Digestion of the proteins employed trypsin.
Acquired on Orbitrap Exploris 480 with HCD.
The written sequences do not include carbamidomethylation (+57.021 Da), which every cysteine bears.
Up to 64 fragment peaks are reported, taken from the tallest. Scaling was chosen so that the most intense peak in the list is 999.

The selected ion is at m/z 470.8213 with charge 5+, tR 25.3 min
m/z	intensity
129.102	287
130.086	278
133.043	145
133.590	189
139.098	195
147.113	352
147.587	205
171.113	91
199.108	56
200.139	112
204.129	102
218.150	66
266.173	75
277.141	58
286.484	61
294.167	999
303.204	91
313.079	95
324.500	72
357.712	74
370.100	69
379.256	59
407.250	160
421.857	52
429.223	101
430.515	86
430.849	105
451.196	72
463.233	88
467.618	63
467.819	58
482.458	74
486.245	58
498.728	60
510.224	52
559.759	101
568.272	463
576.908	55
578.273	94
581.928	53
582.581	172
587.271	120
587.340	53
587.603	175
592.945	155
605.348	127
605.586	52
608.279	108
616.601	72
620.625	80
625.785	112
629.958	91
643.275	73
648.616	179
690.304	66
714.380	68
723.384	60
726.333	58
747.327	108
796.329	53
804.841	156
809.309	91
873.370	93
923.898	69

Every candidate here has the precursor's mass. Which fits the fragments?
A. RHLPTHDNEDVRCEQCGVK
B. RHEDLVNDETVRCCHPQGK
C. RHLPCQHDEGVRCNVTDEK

Chosen: A (RHLPTHDNEDVRCEQCGVK).

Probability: 0.99
What each peak is: 129.102 y1-H2O | 130.086 y1-NH3 | 133.043 immonium C(cam) | 147.113 y1 | 147.587 b2(2+) | 171.113 internal PT-CO | 199.108 internal PT | 204.129 b3(2+) | 266.173 a2 | 277.141 b2-NH3 | 286.484 b7(3+) | 294.167 b2 | 303.204 y3 | 324.500 b8(3+) | 379.256 a3 | 407.250 b3 | 429.223 b7(2+) | 451.196 internal PTHD | 463.233 y4 | 486.245 b8(2+) | 510.224 y8-NH3(2+) | 559.759 y9-NH3(2+) | 568.272 y9(2+) | 582.581 y14(3+) | 587.271 b14(3+) | 587.340 b5-H2O | 587.603 b14(3+) isotope | 605.348 b5 | 608.279 b10(2+) | 625.785 y10(2+) | 629.958 b15(3+) | 648.616 y16(3+) | 690.304 y11(2+) | 747.327 y12(2+) | 796.329 y13-NH3(2+) | 804.841 y13(2+) | 873.370 y14(2+) | 923.898 y15(2+)